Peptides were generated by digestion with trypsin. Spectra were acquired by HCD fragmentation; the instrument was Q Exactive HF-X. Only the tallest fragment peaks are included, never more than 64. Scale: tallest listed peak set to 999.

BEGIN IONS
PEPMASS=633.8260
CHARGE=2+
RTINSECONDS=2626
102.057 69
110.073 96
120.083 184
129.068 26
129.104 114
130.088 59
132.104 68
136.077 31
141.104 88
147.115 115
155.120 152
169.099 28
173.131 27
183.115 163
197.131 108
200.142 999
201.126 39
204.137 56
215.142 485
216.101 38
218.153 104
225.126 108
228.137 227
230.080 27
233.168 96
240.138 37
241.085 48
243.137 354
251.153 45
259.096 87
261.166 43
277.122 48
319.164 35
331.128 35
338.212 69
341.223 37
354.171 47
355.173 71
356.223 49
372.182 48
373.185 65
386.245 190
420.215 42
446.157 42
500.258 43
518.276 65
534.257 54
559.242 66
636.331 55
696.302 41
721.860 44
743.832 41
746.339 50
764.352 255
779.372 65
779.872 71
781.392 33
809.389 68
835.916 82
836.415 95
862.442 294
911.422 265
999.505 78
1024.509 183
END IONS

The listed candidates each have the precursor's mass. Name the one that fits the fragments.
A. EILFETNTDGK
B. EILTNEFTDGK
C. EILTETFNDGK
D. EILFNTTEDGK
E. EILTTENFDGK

(A)
How many b and y ions match? 10 for A, 8 for B, 7 for C, 8 for D and 7 for E.

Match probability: 0.90
Peak identities:
a1 102.057
imm F 120.083
y1-H2O 129.104
y1-NH3 130.088
y1 147.115
y2 204.137
a2 215.142
b2-H2O 225.126
b2 243.137
y3 319.164
int(NTD) 331.128
b3-H2O 338.212
b3 356.223
y4 420.215
y5 534.257
y7-H2O 746.339
y7 764.352
y8 911.422
y9 1024.509